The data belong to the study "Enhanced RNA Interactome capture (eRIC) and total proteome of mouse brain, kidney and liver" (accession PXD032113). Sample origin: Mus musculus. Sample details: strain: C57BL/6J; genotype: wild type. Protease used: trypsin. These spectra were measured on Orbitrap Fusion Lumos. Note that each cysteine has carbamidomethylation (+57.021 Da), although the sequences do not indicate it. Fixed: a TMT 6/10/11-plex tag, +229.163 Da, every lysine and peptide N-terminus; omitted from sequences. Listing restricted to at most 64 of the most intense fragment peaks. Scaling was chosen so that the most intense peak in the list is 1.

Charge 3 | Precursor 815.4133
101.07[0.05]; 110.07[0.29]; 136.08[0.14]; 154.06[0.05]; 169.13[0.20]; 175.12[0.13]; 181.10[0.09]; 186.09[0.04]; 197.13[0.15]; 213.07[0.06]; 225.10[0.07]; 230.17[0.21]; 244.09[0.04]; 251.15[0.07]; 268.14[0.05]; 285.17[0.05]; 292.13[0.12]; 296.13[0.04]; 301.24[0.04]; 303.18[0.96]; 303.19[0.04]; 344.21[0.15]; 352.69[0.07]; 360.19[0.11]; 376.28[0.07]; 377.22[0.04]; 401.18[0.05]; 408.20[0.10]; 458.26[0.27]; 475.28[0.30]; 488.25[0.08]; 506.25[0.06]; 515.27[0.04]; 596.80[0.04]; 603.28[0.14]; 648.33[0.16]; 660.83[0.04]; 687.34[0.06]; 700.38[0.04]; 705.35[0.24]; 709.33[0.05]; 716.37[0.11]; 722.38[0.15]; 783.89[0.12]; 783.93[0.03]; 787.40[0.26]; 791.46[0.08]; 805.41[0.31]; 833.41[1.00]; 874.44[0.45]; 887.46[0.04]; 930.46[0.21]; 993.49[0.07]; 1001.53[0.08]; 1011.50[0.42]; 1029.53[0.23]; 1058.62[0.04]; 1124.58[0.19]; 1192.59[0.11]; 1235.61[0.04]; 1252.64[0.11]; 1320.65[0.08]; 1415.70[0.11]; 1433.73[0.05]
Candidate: NNW[Trp->Kynurenin]GQPVYQLHSAIGQDQR, probability 0.90
Modifications: oxidation to kynurenine on W3
Elemental formula: C103[13C]4H163N32[15N]O33
Theoretical neutral mass: 2443.2196 Da
Precursor error: -0.6 ppm
Explained intensity: 83%
Bond coverage: 16 of 18
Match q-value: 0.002
Source protein: APOBEC1 complementation factor (A1cf, Q5YD48)
Protein positions: 458-476
Species: Mus musculus
Annotation: 833.41 -> b5, 303.18 -> y2, 874.44 -> y8, 1011.50 -> y9, 805.41 -> a5, 110.07 -> immonium H, 458.26 -> b2, 787.40 -> y7, 705.35 -> b4, 1029.53 -> b7, 230.17 -> whole tag, 930.46 -> b6, 169.13 -> int PV-CO, 1124.58 -> y10, 648.33 -> b3, 197.13 -> int PV, 344.21 -> b1, 136.08 -> immonium Y, 603.28 -> y5, 175.12 -> y1, 292.13 -> int YQ, 360.19 -> int PVY, 716.37 -> y6, 1192.59 -> b8, 1252.64 -> y11, 1415.70 -> y12, 1001.53 -> a7, 488.25 -> int QPVY, 1320.65 -> b9, 225.10 -> int HS, 993.49 -> y9-H2O, 251.15 -> int LH, 687.34 -> b4-H2O, 506.25 -> y9++, 101.07 -> immonium Q, 1433.73 -> b10, 285.17 -> y2-H2O, 401.18 -> y3-NH3, 186.09 -> int GQ, 244.09 -> int QD, 1235.61 -> y11-NH3, 296.13 -> int HSA